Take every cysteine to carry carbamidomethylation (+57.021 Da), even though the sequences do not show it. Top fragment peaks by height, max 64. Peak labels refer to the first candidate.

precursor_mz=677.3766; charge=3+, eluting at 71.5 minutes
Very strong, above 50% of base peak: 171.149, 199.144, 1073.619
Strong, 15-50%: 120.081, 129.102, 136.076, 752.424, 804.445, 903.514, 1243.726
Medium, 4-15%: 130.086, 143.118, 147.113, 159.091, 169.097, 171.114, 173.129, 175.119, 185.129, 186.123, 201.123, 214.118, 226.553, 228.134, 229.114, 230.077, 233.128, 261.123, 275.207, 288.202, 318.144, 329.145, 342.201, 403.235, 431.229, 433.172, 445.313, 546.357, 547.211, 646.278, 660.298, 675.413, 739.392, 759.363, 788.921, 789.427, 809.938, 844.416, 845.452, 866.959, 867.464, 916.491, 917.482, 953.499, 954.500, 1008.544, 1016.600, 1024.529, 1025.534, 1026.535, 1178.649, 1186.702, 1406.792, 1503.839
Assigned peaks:
147.113 y1
275.207 y2
445.313 y4
546.357 y5
804.445 y7
903.514 y8
1016.600 y9
1073.619 y10
1186.702 y11
1243.726 y12
1406.792 y13
1503.839 y14
752.424 y14^2+
809.938 y15^2+
866.959 y16^2+
916.491 y17^2+
199.144 b2
844.416 b8
129.102 y1-18
130.086 y1-17
171.149 a2
143.118 internal GI-28
171.114 internal GI
186.123 internal VN-28
214.118 internal VN
228.134 internal GIG
230.077 internal ND
233.128 internal PY-28
261.123 internal PY
318.144 internal PYG
329.145 internal VND
342.201 internal LVE
431.229 internal PYGI
433.172 internal DPYG
136.076 Imm-Y
867.464 y16^2+ 13C
Ranking:
1. VVVNDPYGIGLVEETGLKK - 0.99
Modified residues: none
Chemical formula: C92H152N22O29
Monoisotopic mass: 2029.1096 Da
Error: -0.8 ppm
Matched intensity: 74%
Bonds covered: 15 of 18
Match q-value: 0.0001
Protein: histidine kinase (Ferpe_0987, H9UC54)
Position in protein: 80-98
Neutral mass: 2029.108 Da

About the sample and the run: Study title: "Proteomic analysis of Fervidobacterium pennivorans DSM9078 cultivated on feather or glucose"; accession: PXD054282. The sample was taken from Fervidobacterium pennivorans DSM 9078. Sample details: strain: DSM 9078; genome: CP003260. The sample was digested using trypsin. Spectra from Orbitrap Exploris 480.